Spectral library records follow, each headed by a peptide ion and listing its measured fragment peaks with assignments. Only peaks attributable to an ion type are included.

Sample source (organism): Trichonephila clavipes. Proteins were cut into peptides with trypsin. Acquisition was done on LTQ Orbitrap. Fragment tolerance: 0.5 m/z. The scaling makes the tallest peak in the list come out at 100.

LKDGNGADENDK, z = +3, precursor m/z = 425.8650
129.1 13 (y1-H2O), 242.1 7 (b2), 293.2 4 (b6++), 310.8 31 (y5++), 320.0 53 (b7-H2O++), 346.3 12 (y6++), 357.3 3 (b3), 374.7 5 (y7++),
376.1 8 (y3), 386.2 12 (b8++), 396.2 3 (b4-H2O), 397.2 8 (b4-NH3), 414.3 73 (b4), 415.2 4 (b4 isotope), 420.0 23 (p-H2O+++), 450.8 2 (b9++),
505.3 18 (y4), 517.6 12 (y10++), 528.3 6 (b5), 565.3 3 (b11++), 573.0 11 (y11-H2O++), 582.0 10 (y11++), 585.3 5 (b6), 602.2 3 (y5-H2O),
620.3 100 (y5), 621.4 11 (y5 isotope), 656.3 24 (b7), 691.4 5 (y6), 748.4 2 (y7)
Probability correct: 0.99

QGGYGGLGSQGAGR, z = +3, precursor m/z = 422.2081
232.1 55 (y2), 316.8 46 (y7++), 360.2 100 (y4), 389.2 69 (b9++ or b4-NH3), 488.4 53 (y5), 520.2 20 (b6), 633.4 33 (b7), 672.4 97 (b8-H2O),
690.4 23 (b8)
Probability correct: 0.99

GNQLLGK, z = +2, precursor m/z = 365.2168
129.1 4 (y1-H2O), 147.1 4 (y1), 172.0 13 (b2), 186.2 7 (y2-H2O), 204.1 70 (y2), 283.2 3 (b3-NH3), 317.3 21 (y3), 356.5 100 (p-H2O++),
396.2 9 (b4-NH3), 413.0 12 (b4), 430.3 19 (y4), 509.2 33 (b5-NH3), 510.4 1 (b5-NH3 isotope), 526.2 50 (b5), 527.3 2 (b5 isotope), 558.4 29 (y5),
559.5 1 (y5 isotope), 566.4 3 (b6-NH3), 583.4 6 (b6)
Probability correct: 0.99